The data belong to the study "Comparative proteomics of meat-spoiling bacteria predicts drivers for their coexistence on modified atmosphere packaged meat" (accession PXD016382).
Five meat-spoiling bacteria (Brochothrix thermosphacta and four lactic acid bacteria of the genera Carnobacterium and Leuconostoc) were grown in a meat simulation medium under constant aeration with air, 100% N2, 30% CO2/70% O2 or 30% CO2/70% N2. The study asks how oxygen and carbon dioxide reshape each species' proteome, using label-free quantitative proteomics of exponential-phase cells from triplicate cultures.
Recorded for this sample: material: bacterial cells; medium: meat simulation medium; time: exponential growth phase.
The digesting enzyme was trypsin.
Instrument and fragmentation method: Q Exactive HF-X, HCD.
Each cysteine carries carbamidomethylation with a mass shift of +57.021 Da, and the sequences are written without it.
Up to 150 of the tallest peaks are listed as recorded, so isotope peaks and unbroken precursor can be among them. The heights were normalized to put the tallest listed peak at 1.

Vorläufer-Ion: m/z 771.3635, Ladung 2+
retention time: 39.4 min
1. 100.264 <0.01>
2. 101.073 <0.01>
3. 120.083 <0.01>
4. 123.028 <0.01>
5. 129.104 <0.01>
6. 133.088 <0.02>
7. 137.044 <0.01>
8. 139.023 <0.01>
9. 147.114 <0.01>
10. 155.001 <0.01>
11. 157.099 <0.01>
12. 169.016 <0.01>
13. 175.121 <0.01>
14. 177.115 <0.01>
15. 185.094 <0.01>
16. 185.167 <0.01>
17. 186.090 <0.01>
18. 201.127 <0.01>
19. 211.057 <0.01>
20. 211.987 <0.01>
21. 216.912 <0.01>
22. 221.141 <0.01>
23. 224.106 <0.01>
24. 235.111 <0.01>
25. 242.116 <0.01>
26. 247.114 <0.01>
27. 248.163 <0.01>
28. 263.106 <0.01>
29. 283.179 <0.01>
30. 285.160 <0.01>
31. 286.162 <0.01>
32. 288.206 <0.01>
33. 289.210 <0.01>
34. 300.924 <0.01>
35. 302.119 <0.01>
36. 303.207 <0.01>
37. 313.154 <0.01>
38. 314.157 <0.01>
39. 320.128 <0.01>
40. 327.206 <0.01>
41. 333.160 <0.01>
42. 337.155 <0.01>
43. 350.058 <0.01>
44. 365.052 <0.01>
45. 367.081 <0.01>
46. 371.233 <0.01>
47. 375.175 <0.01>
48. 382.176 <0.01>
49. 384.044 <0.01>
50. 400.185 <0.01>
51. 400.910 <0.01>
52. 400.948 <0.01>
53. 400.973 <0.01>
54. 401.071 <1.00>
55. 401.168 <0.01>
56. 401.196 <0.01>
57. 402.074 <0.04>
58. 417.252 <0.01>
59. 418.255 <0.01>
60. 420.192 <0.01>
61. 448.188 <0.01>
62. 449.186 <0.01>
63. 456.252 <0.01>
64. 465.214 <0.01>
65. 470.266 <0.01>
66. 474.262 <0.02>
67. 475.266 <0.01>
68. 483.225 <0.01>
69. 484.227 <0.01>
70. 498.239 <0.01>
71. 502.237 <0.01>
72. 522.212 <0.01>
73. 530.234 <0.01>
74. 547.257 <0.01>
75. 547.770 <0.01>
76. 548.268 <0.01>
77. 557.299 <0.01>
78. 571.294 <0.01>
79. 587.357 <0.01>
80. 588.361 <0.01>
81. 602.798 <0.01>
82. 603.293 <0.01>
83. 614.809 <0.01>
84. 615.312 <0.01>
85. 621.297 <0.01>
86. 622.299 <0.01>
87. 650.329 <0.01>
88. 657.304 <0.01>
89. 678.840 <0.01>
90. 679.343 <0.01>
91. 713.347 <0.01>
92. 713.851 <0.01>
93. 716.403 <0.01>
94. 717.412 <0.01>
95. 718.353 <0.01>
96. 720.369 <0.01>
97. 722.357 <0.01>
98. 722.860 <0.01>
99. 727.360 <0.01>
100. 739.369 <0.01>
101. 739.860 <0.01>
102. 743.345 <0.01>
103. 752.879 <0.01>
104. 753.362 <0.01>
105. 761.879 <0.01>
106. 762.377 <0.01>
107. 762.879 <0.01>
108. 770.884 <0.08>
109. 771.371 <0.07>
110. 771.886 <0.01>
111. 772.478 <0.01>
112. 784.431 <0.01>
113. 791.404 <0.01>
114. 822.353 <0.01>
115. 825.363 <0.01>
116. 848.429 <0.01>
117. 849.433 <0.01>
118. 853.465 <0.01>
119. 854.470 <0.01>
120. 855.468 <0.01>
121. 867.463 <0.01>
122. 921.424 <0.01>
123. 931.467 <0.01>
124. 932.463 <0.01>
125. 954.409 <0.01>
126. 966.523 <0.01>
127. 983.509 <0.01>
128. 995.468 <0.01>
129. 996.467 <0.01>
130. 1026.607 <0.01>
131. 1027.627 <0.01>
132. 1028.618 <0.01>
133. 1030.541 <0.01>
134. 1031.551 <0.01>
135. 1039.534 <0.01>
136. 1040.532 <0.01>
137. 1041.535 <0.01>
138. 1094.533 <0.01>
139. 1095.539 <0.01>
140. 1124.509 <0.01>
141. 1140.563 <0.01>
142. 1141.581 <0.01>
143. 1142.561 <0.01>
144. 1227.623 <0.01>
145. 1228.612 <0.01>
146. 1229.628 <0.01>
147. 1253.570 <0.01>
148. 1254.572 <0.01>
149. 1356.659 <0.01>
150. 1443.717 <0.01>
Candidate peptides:
1) DFGQVM[Oxidation]GAVM[Oxidation]PETK - high
PTMs: oxidation on M6 and oxidation on M10
Chemical formula: C65H104N16O23S2
Calculated monoisotopic mass: 1540.6902 Da
Precursor error: +14.4 ppm
Matched intensity: 11%
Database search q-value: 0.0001
Organism: Carnobacterium maltaromaticum
Fragment matches: 101.073 -> immonium Q, 120.083 -> immonium F, 129.104 -> y1-H2O, 147.114 -> y1, 235.111 -> a2, 248.163 -> y2, 263.106 -> b2, 302.119 -> b3-H2O, 320.128 -> b3, 420.192 -> a4, 448.188 -> b4, 456.252 -> y4-H2O, 474.262 -> y4, 475.266 -> y4 isotope, 498.239 -> y9++, 530.234 -> b5-NH3, 547.257 -> b5, 547.770 -> y10++, 548.268 -> y10++ isotope, 557.299 -> y5-CH4SO, 602.798 -> y11-H2O++, 621.297 -> y5, 622.299 -> y5 isotope, 720.369 -> y6, 784.431 -> y8-CH4SO, 791.404 -> y7, 822.353 -> b8, 848.429 -> y8, 849.433 -> y8 isotope, 921.424 -> b9, 931.467 -> y9-CH4SO, 932.463 -> y9-CH4SO isotope, 995.468 -> y9, 996.467 -> y9 isotope, 1030.541 -> y10-CH4SO, 1031.551 -> y10-CH4SO isotope, 1094.533 -> y10, 1095.539 -> y10 isotope